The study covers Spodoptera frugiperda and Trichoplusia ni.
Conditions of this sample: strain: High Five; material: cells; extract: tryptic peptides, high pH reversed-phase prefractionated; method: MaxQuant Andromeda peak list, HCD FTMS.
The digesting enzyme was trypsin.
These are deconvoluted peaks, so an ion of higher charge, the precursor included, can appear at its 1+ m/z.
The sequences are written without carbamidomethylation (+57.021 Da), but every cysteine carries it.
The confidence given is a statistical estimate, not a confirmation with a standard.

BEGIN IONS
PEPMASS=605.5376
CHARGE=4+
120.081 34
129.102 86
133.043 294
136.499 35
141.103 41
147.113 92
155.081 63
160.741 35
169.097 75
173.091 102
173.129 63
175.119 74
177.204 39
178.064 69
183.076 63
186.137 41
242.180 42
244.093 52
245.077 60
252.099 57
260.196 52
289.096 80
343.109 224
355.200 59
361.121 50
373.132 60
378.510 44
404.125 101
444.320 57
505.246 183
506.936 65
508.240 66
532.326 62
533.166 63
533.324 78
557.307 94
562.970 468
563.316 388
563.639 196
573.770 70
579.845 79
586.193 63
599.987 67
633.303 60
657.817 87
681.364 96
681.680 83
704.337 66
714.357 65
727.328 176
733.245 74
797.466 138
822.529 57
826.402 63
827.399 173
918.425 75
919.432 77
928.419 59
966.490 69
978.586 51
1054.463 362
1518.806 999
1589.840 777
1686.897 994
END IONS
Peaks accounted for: y14 (1518.806), y16 (1686.897), y15 (1589.840), y16^3+ (562.970), immonium C(cam) (133.043), b3-H2O (343.109), a2 (173.091), CQD internal (404.125), y1 (147.113), y1-H2O (129.102), CQ internal (289.096), y10^2+ (579.845), PA internal (169.097), b6 (733.245), y14^3+ (506.936), CQDE internal (533.166), b2-H2O (183.076), b5-H2O (586.193), DE internal (245.077), y4 (444.320), y7 (822.529), y2 (260.196), QD internal (244.093), b3 (361.121), PA-CO internal (141.103)
Candidate: EACQDEPAGTSDHAQHLQALLK, probability 0.90
Calculated monoisotopic mass: 2418.1234 Da
Precursor mass error: -0.9 ppm
Share of listed intensity explained: 58%
Backbone bonds with an ion: 9 of 21
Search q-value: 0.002
Measured neutral mass: 2418.121 Da
Order taken from the database: E1-C3, Q4-E6, G9-D12, H13-Q15, H16-Q18, A19-L20